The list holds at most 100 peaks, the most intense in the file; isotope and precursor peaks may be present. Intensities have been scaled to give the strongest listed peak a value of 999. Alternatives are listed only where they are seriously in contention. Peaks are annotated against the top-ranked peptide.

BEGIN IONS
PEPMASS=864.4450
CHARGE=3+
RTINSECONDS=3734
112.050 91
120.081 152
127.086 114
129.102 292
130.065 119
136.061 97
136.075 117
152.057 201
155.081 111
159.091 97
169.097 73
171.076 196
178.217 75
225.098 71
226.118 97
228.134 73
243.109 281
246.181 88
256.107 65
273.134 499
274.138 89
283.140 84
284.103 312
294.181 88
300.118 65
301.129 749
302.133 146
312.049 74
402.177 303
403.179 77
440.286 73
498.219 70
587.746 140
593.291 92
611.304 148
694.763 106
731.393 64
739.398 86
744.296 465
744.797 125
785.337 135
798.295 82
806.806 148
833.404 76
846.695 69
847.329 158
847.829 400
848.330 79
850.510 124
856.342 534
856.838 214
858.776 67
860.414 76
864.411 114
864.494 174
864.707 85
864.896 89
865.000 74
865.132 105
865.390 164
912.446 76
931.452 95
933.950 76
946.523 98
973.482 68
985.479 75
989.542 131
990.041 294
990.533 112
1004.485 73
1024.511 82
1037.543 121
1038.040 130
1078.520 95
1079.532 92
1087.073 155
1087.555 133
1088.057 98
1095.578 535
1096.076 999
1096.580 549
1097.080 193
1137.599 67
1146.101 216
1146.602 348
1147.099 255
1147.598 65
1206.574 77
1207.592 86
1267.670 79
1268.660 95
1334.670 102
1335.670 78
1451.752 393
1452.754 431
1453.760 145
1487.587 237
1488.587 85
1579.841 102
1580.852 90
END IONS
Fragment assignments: 246.181 -> y2 +KV; 1267.670 -> y11; 1451.752 -> y13 +PS; 1579.841 -> y14 +K; 989.542 -> y18²⁺; 1095.578 -> y20²⁺ +PD; 1146.101 -> y21²⁺ +T; 301.129 -> b2 +NW; 402.177 -> b3 +T; 1087.073 -> y20-NH3²⁺; 284.103 -> b2-NH3; 273.134 -> a2; 858.776 -> parent-NH3³⁺; 300.118 -> internal PDS; 440.286 -> internal PTIK; 498.219 -> internal PDSPT; 611.304 -> internal PDSPTI; 120.081 -> immonium F; 136.075 -> immonium Y; 159.091 -> immonium W; 274.138 -> a2 isotope; 302.133 -> b2 isotope; 403.179 -> b3 isotope; 990.041 -> y18²⁺ isotope; 1096.076 -> y20²⁺ isotope; 1096.580 -> y20²⁺ 2nd isotope; 1097.080 -> y20²⁺ 3rd isotope; 1146.602 -> y21²⁺ isotope; 1147.099 -> y21²⁺ 2nd isotope; 1147.598 -> y21²⁺ 3rd isotope; 1452.754 -> y13 isotope; 1453.760 -> y13 2nd isotope; 1580.852 -> y14 isotope
Sequences that fit:
#1 NWTPDSPTIKPSPAASKEYFQKV, good, 90%
Mods: none | Theoretical neutral mass: 2590.3068 Da | Error: +2.5 ppm | Backbone bonds with an ion: 7 of 22 | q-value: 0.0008 | Protein match: Thioredoxin-dependent peroxide reductase, mitochondrial (PRDX3, P30048) | Residues: 232-254 | Protein's organism: Homo sapiens | Precursor neutral mass: 2590.313 Da | Order not fixed by the main ion series: N1-W2, P4-D5, S6-I9, P11-S12, P13-Q21, K22-V23

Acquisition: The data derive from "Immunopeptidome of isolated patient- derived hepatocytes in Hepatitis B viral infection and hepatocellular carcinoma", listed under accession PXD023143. Sampled organism(s): Homo sapiens. Experimental condition: extract: HLA-I bound peptides (immunoprecipitation). The peptides under study were measured in the absence of a protease digestion step. The spectra come from Orbitrap Fusion Lumos, and fragmentation was by HCD.